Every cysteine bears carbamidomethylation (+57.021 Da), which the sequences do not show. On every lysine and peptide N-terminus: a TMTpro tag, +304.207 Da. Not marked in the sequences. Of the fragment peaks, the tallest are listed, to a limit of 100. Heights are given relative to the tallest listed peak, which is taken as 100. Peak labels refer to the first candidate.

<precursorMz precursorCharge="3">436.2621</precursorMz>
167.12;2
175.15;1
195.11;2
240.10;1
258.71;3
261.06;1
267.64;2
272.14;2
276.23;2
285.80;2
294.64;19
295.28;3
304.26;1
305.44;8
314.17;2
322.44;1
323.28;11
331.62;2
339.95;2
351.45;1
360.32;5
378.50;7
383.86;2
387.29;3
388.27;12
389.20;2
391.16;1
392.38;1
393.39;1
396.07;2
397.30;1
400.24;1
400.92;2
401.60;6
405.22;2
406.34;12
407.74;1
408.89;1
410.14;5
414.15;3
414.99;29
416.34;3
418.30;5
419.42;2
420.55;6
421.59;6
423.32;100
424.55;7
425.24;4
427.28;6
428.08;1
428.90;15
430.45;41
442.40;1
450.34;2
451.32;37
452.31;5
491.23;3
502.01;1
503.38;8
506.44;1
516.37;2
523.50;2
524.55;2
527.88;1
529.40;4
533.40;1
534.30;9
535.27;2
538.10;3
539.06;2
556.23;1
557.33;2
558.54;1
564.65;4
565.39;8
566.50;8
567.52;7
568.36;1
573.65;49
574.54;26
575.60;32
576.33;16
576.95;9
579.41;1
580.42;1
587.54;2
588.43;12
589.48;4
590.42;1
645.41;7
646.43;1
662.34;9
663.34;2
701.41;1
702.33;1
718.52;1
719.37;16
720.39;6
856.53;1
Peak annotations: 451.32: y1, 645.41: y3, 387.29: y5++, 534.30: b2, 662.34: b4, 588.43: b3-NH3, 405.22: a1, 428.90: b6++ or y6-H2O++, 430.45: precursor-H2O+++, 452.31: y1 13C, 535.27: b2 13C, 589.48: b3-NH3 13C, 646.43: y3 13C, 663.34: b4 13C
Peptide candidates:
  QTAGHGK - leaning
  QTAGGHK - doubtful
Precursor neutral mass: 1305.764 Da

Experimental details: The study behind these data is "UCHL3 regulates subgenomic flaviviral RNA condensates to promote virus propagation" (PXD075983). Organism: Homo sapiens. The sample: strain: HEK293; material: streptavidin pulldown of cell lysate; extract: biotinylated proteins (BASU proximity labelling, streptavidin enrichment); mixed conditions: ZIKV sfRNA-BoxB or control RNA motif, Zika virus or mock infection. The digesting enzyme was trypsin. Instrument: Q Exactive HF (fragmentation by CID). Fragment m/z values are accurate only to about 0.5.